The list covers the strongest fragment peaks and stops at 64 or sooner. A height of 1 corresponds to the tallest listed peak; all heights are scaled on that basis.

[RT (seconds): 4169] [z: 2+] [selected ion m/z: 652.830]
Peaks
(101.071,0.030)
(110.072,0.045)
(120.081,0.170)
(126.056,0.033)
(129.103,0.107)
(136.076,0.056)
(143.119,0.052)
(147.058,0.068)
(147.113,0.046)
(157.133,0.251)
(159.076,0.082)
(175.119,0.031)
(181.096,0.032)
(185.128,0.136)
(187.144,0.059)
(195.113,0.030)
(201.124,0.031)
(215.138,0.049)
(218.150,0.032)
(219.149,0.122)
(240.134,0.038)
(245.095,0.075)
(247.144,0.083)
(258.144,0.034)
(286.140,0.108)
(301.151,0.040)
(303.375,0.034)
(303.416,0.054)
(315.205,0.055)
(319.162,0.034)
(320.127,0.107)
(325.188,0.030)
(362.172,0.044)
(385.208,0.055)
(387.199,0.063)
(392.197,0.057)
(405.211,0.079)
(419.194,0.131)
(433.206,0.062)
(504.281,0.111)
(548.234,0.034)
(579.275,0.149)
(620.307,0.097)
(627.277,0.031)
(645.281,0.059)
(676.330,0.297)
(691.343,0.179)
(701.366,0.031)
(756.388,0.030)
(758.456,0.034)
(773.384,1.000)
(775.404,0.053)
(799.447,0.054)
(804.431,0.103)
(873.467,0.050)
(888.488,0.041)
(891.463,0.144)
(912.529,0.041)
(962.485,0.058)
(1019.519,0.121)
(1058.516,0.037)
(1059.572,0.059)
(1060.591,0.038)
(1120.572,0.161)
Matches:
1) VFDGIPPPYD(cam)K	90%
Modified residues: carbamidomethylation on D10
Chemical formula: C62H89N13O18
Calculated monoisotopic mass: 1303.6449 Da
Bond coverage: 8 of 10
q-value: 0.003
Observed mass: 1303.645 Da
Annotated peaks: 147.113 [y1], 319.162 [y2], 579.275 [y4], 676.330 [y5], 773.384 [y6], 387.199 [y6^2], 1058.516 [y9], 247.144 [b2], 362.172 [b3], 419.194 [b4], 129.103 [y1-H2O], 301.151 [y2-H2O], 219.149 [a2], 195.113 [int(PP)], 286.140 [int(DGI)], 320.127 [int(FDG)], 433.206 [int(FDGI)], 627.277 [int(PPPYD(cam))], 120.081 [Imm-F], 136.076 [Imm-Y]

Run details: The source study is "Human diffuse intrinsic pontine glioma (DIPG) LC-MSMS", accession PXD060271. organism=Homo sapiens. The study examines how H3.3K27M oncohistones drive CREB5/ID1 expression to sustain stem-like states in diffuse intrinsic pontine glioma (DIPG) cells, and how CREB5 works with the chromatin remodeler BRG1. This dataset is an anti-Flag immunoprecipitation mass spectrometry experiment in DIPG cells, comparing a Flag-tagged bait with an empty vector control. The enzyme used for digestion was trypsin. Peptides were fragmented with HCD and the spectra were recorded on Q Exactive HF.